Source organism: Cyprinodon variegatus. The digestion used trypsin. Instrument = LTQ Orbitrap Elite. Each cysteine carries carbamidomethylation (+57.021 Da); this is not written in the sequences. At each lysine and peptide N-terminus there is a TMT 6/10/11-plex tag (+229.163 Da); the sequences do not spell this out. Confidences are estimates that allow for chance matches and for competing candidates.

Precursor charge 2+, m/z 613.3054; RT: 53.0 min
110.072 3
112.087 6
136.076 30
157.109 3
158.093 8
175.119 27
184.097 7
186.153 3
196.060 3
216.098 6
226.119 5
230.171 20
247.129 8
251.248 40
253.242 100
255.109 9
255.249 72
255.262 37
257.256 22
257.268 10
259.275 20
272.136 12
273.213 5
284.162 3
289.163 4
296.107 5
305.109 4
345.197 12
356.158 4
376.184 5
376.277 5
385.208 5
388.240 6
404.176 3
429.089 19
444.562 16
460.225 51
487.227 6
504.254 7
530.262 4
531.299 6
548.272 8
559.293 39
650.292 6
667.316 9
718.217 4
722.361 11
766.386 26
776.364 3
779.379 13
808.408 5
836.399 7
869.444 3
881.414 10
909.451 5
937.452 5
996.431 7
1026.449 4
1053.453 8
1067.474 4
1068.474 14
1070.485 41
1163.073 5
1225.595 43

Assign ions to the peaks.
175.12 → y1
289.16 → y2
504.25 → y5
667.32 → y6
766.39 → y7
881.41 → y8
345.20 → b1
460.23 → b2
559.29 → b3
722.36 → b4
779.38 → b5
836.40 → b6
937.45 → b7
157.11 → y1-H2O
158.09 → y1-NH3
272.14 → y2-NH3
487.23 → y5-NH3
650.29 → y6-NH3
531.30 → a3
808.41 → a6
909.45 → a7
216.10 → internal GGT
112.09 → imm(R-NH3)
136.08 → imm(Y)
230.17 → whole tag

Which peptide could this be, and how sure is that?
#1 DDVYGGTNR [very strong]

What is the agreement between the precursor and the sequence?
Error +2.0 ppm vs. calculated m/z 613.3042.

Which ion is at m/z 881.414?
m/z 881.414, ion y8, the last 8 residues (DVYGGTNR), charge 1+.

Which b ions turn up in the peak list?
b1, b2, b3, b4, b5, b6 and b7.

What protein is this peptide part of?
Cystathionine gamma-lyase (A0A3Q2CUV2), residues 116 to 124.